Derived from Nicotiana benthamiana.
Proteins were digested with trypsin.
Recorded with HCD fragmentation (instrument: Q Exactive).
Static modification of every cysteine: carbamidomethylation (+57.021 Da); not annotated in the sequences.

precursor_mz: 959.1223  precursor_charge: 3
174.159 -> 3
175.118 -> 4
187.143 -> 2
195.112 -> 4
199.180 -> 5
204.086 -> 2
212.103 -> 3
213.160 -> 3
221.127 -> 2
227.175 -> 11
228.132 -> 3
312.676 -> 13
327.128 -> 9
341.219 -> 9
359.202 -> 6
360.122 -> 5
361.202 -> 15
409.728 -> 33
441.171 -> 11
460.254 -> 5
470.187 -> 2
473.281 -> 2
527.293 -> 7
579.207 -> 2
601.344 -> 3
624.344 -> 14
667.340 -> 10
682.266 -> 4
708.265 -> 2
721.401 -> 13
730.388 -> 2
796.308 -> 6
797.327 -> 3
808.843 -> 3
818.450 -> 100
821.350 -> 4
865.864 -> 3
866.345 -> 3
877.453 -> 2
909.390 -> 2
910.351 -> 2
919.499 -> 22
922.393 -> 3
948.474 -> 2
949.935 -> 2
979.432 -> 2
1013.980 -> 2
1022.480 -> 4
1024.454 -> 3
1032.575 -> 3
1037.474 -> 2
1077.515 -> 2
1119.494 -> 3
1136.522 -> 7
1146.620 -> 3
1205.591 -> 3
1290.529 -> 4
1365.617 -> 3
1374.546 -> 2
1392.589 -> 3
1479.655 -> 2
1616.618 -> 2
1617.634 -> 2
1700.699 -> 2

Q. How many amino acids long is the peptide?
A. Residues: 26.

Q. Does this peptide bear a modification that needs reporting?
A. Yes, it has oxidation on M13.

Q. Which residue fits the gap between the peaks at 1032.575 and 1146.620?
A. Difference 114.045, in line with asparagine (N) (residue mass 114.043).

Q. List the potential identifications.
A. IINPNDPEENPDM[Oxidation]FSNLTPPPPAPSR, 99%

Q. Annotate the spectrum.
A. 175.12 is y1; 359.20 is y3; 527.29 is y5; 624.34 is y6; 312.68 is y6++; 721.40 is y7; 361.20 is y7++; 818.45 is y8; 409.73 is y8++; 919.50 is y9; 460.25 is y9++; 1032.58 is y10; 1146.62 is y11; 227.18 is b2; 341.22 is b3; 667.34 is b6; 1022.48 is b9; 1136.52 is b10; 1119.49 is b10-NH3; 199.18 is a2; 195.11 is int PP; 212.10 is int NP; 228.13 is int IN; 327.13 is int PND; 360.12 is int PDM[Oxidation]; 441.17 is int NPND; 470.19 is int PEEN; 682.27 is int PNDPEE; 708.27 is int PDM[Oxidation]FSN

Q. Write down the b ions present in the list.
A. b2, b3, b6, b9 and b10.